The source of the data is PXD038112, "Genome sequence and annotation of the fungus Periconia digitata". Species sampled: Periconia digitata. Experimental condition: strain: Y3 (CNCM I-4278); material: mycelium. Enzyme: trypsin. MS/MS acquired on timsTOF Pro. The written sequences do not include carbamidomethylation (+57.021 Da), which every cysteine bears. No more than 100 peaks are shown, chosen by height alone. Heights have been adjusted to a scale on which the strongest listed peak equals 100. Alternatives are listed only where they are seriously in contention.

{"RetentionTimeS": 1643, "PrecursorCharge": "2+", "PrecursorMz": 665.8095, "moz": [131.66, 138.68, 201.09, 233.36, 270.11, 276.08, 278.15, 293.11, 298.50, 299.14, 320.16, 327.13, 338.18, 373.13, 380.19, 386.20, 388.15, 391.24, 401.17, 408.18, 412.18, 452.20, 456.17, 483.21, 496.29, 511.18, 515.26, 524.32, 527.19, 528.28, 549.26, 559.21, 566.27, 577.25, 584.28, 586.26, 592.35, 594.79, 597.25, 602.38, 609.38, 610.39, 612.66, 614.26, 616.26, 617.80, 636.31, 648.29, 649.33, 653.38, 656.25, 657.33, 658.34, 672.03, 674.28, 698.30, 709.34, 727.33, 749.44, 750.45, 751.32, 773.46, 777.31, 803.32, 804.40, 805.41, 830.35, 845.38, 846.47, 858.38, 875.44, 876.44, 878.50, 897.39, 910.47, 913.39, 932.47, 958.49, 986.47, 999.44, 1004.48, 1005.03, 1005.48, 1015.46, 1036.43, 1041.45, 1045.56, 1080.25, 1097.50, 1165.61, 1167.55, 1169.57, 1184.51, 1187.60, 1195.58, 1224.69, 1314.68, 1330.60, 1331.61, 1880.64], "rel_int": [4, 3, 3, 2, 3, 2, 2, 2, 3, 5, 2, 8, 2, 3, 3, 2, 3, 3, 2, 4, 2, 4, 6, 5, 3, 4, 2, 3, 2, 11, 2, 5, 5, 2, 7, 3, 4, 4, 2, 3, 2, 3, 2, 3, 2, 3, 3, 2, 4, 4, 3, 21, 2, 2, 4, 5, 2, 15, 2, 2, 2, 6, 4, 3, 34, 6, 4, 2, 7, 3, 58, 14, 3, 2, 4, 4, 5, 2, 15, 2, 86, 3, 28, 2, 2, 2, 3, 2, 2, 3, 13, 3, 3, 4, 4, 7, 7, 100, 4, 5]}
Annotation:
- 278.15: y2
- 391.24: y3
- 657.33: y5
- 804.40: y6
- 875.44: y7
- 1004.48: y8
- 1167.55: y9
- 584.28: y9^2
- 327.13: b2
- 456.17: b3
- 674.28: b5
- 803.32: b6
- 1184.51: b9
- 320.16: y5-18^2
- 986.47: y8-18
- 656.25: b5-18
- 299.14: a2
- 1330.60: prec
- 380.19: internal EHL
- 876.44: y7+i
- 1005.48: y8+i
- 1331.61: prec+i
Call: YYEAFEHLMK
Certainty: 99%
Close rivals: none
Mods: none | Chemical formula: C63H87N13O17S | Monoisotopic mass: 1329.6064 Da | Bonds covered: 9 of 9 | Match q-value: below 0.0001 | Protein match: D-arabinono-1,4-lactone oxidase (PDIGIT_LOCUS9502, A0A9W4ULF4) | Position in protein: 439-448 | Order not shown by the fragments: none